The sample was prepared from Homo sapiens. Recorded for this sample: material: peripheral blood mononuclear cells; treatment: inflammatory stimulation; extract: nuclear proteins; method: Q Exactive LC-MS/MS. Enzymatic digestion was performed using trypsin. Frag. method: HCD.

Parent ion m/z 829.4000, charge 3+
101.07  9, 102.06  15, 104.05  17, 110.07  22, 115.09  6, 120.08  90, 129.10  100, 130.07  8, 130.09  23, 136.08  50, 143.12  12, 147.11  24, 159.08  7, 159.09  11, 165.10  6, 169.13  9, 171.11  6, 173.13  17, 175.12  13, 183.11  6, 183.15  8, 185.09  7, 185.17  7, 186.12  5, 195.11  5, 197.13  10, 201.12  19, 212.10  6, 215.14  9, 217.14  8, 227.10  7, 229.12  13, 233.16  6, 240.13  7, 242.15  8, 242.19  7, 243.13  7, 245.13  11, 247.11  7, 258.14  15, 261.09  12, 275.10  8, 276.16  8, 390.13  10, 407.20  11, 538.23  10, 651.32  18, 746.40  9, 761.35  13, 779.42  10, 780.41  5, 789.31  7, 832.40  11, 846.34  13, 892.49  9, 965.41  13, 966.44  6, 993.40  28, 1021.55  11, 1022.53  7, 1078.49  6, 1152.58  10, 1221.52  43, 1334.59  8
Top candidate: [Gln->pyro-Glu]-QYDAGRDGFIDLMELKLMMEK
How sure: firm, 99%
Modified residues: cyclisation to pyroglutamate on the N-terminus
Calculated monoisotopic mass: 2485.1691 Da
Matched intensity: 72%
Bond coverage: 15 of 20
Organism: Homo sapiens
Observed mass: 2485.178 Da
Ions assigned: 147.11 is y(1), 276.16 is y(2), 407.20 is y(3), 538.23 is y(4), 651.32 is y(5), 779.42 is y(6), 892.49 is y(7), 1021.55 is y(8), 1152.58 is y(9), 275.10 is b(2), 390.13 is b(3), 789.31 is b(7), 846.34 is b(8), 993.40 is b(9), 1221.52 is b(11), 1334.59 is b(12), 129.10 is y(1)-H2O, 130.09 is y(1)-NH3, 258.14 is y(2)-H2O, 247.11 is a(2), 965.41 is a(9), 201.12 is int(ID-CO), 215.14 is int(EL-CO), 217.14 is int(LM-CO), 229.12 is int(ID), 242.19 is int(LK), 243.13 is int(EL), 245.13 is int(LM), 261.09 is int(ME), 101.07 is imm Q, 102.06 is imm E, 104.05 is imm M, 120.08 is imm F, 136.08 is imm Y